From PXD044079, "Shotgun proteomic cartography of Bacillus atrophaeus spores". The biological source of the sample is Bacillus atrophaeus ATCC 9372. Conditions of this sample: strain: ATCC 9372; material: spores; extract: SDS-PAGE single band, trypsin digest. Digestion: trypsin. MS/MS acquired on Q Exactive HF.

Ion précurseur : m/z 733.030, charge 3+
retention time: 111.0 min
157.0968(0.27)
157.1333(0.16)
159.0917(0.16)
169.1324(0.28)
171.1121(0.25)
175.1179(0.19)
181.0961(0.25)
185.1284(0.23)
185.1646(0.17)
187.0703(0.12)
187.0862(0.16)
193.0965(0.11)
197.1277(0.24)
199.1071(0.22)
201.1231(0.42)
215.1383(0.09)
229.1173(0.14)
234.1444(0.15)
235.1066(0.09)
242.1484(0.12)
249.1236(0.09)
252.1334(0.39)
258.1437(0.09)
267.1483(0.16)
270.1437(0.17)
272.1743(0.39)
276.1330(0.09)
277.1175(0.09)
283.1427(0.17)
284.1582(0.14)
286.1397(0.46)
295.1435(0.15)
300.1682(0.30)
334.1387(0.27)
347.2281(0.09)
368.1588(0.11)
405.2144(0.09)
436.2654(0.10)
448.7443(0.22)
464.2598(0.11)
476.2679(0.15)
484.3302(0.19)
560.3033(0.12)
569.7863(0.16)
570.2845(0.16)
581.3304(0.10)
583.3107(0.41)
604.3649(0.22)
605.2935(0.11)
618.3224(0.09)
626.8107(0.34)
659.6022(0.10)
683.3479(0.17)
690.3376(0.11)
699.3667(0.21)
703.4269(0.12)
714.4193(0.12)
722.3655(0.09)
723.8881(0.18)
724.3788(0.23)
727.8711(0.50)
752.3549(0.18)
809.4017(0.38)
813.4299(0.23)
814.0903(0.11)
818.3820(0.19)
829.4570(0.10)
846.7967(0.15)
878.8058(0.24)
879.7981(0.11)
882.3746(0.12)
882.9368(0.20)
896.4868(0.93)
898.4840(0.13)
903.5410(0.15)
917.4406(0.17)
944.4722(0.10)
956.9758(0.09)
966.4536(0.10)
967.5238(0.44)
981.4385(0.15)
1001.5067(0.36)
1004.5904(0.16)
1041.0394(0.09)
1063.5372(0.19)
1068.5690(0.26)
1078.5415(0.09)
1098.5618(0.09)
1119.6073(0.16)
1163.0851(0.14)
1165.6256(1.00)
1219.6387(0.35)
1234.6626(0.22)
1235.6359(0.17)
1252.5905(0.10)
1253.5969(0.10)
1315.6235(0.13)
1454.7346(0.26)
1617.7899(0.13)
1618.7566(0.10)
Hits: {"VGEFFYGYDDTSLVKELSK": "99%"}
Mods: none
Intensity explained: 19%
Backbone bonds with an ion: 14 of 18
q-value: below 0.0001
From protein: Putative competence-damage inducible protein (cinA, A0ABM5LWH1)
Species: Bacillus atrophaeus
Neutral mass: 2196.068 Da
Order taken from the database: V1-G2, S12-L13, S18-K19
Interpreted peaks: y2 at 234.1444, y3 at 347.2281, y4 at 476.2679, y5 at 604.3649, y6 at 703.4269, y8 at 903.5410, y9 at 1004.5904, y11 at 1234.6626, y12 2+ at 699.3667, y13 at 1454.7346, y13 2+ at 727.8711, y14 at 1617.7899, y14 2+ at 809.4017, y15 2+ at 882.9368, b2 at 157.0968, b3 at 286.1397, a3 at 258.1437